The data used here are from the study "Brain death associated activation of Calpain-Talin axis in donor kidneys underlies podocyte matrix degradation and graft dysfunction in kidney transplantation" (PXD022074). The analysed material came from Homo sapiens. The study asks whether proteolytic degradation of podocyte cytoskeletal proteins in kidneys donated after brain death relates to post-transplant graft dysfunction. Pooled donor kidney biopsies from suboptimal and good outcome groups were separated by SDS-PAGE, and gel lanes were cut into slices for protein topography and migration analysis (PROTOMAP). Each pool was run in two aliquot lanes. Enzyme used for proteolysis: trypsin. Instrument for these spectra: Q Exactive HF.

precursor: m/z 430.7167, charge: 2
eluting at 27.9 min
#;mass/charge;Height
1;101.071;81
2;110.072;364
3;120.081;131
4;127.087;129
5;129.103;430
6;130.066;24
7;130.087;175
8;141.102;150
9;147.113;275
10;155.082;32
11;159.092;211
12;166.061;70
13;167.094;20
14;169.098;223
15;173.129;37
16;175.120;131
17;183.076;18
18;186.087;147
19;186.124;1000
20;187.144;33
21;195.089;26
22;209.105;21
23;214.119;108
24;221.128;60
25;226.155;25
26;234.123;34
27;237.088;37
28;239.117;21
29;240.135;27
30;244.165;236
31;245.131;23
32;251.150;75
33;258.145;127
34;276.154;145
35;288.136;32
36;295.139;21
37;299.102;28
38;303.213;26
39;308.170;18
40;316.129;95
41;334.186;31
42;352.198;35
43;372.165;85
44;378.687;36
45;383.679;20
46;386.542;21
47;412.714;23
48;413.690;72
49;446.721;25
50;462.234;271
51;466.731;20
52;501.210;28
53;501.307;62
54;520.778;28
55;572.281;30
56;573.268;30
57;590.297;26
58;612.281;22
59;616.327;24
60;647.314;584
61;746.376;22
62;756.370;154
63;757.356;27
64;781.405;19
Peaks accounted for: 147.11: y1 +K; 276.15: y2 +E; 462.23: y3 +W; 590.30: y4 +Q; 647.31: y5 +G; 746.38: y6 +V; 214.12: b2 +NV; 129.10: y1-H2O; 130.09: y1-NH3; 258.15: y2-H2O; 572.28: y4-H2O; 573.27: y4-NH3; 186.12: a2; 186.09: int GQ; 288.14: int WE-CO; 316.13: int WE; 372.17: int GQW; 501.21: int GQWE; 101.07: Imm-Q; 159.09: Imm-W
Shortlist:
- NVGQWEK - firm, 99%
Chemical formula: C38H57N11O12 | Monoisotopic mass: 859.4188 Da | Precursor error: +0.0 ppm | Bond coverage: 6 of 6 | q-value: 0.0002 | From protein: 11-beta-hydroxysteroid dehydrogenase type 2 (HSD11B2, P80365) | Position in protein: 272-278 | Measured neutral mass: 859.419 Da